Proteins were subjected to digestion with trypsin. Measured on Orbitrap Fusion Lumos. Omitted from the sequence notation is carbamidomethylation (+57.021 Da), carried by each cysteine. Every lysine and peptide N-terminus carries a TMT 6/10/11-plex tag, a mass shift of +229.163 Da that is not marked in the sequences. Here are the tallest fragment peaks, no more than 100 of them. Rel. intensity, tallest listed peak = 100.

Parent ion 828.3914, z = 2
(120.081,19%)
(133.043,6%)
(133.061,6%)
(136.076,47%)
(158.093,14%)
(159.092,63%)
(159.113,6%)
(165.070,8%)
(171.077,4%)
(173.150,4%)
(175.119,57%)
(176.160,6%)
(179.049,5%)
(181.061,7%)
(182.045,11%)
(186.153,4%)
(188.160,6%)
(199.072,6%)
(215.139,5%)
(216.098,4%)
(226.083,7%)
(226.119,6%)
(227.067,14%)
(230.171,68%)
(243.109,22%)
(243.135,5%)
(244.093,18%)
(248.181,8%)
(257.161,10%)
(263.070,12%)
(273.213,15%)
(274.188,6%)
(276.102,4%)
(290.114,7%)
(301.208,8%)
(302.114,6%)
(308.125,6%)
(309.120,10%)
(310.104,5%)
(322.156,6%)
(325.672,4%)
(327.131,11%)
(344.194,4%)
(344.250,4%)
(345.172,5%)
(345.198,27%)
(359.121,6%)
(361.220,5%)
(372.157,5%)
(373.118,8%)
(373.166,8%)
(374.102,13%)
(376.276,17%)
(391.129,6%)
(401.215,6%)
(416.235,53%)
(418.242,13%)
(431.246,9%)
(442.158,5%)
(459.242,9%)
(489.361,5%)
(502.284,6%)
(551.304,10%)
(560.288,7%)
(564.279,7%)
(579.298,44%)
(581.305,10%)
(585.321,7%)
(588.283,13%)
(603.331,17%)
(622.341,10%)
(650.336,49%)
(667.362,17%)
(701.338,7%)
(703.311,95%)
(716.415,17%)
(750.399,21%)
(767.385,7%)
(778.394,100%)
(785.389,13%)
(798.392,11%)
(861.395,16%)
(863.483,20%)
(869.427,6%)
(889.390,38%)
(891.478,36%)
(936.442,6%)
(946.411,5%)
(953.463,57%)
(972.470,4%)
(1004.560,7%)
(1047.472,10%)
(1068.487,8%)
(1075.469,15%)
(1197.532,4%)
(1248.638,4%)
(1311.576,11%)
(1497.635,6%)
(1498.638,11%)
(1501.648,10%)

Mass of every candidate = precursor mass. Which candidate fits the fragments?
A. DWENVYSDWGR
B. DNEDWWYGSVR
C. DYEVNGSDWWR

DNEDWWYGSVR (B).

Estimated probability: 99%
Peak labels: 175.119 y1; 274.188 y2; 361.220 y3; 418.242 y4; 581.305 y5; 767.385 y6; 953.463 y7; 1068.487 y8; 1197.532 y9; 1311.576 y10; 345.198 b1; 459.242 b2; 588.283 b3; 703.311 b4; 889.390 b5; 1075.469 b6; 158.093 y1-17; 257.161 y2-17; 344.194 y3-17; 401.215 y4-17; 564.279 y5-17; 936.442 y7-17; 431.246 a2; 560.288 a3; 861.395 a5; 1047.472 a6; 290.114 int YGS-18; 308.125 int YGS; 359.121 int NED; 136.076 imm Y; 159.092 imm W; 230.171 cleaved tag